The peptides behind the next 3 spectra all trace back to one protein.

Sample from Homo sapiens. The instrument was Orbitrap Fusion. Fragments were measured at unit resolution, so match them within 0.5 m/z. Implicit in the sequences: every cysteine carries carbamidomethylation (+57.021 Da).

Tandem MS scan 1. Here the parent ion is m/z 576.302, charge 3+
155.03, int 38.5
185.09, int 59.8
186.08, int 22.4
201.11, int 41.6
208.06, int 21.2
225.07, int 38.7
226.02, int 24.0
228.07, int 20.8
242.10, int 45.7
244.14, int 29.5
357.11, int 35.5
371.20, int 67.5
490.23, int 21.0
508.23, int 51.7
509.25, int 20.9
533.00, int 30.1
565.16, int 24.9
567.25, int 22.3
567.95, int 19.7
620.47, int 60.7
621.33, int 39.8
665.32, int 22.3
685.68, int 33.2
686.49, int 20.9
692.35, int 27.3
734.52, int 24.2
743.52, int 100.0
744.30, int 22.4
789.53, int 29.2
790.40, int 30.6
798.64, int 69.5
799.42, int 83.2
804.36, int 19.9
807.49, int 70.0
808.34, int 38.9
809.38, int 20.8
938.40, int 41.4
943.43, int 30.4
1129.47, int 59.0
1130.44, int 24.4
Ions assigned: 155.03 [y1 +K(+8)], 371.20 [y3 +SE], 508.23 [y4 +H], 621.33 [y5 +L], 692.35 [y6 +A], 943.43 [y8 +K(+8)D], 1129.47 [y10 +GE], 565.16 [y10^2], 685.68 [y12^2 +LQ], 743.52 [y13^2 +D], 807.49 [y14^2 +Q], 242.10 [b2 +LQ], 357.11 [b3 +D], 490.23 [y4-H2O], 734.52 [y13-H2O^2], 225.07 [b2-NH3], 509.25 [y4 13C], 1130.44 [y10 13C]
Top hit: LQDLQGEK(+8)DALHSEK(+8) [99%]

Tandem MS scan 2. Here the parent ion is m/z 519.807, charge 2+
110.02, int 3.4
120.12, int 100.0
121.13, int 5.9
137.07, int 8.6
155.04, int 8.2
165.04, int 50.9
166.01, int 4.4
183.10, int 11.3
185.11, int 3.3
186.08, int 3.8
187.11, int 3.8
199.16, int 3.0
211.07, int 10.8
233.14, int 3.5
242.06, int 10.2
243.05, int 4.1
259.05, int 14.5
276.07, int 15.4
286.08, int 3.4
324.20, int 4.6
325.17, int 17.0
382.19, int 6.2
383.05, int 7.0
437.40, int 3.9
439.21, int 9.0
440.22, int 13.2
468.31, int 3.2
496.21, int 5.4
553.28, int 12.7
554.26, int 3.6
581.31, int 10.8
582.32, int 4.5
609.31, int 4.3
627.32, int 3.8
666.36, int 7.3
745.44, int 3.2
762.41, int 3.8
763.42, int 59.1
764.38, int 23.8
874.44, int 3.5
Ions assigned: 155.04 [y1 +K(+8)], 325.17 [y3 +GL], 440.22 [y4 +D], 553.28 [y5 +L], 666.36 [y6 +L], 763.42 [y7 +P], 382.19 [y7^2], 276.07 [b2 +FQ], 137.07 [y1-H2O], 745.44 [y7-H2O], 874.44 [y8-NH3], 259.05 [b2-NH3], 468.31 [b4-H2O], 581.31 [b5-H2O], 554.26 [y5 13C], 764.38 [y7 13C]
Top hit: FQPLLDGLK(+8) [99%]

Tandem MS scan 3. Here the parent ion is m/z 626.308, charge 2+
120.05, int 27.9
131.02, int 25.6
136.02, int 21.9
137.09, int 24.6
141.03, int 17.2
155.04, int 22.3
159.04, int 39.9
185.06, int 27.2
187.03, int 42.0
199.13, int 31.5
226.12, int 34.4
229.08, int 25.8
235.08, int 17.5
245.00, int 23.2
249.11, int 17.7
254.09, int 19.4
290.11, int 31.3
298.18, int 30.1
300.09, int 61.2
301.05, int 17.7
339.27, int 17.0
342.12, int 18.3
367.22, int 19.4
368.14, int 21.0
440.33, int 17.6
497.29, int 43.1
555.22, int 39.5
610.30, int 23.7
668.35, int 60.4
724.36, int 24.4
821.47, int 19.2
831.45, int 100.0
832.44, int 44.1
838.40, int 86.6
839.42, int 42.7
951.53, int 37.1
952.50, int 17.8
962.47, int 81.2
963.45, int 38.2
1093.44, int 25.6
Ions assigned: 185.06 [y1 +R(+10)], 298.18 [y2 +L], 555.22 [y4 +QE], 668.35 [y5 +I], 831.45 [y6 +Y], 962.47 [y7 +M], 1093.44 [y8 +M], 159.04 [b2 +SA], 290.11 [b3 +M], 141.03 [b2-H2O], 131.02 [a2], 136.02 [Y immonium], 832.44 [y6 13C], 963.45 [y7 13C]
Top hit: SAMMYIQELR(+10) [99%]

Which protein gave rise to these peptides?
Protein diaphanous homolog 1 (DIAPH1, O60610).

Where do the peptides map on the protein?
SAMMYIQELR (144-153), FQPLLDGLK (295-303), LQDLQGEKDALHSEK (513-527).

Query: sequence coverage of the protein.
Out of 1272 residues, 34; that is 3%.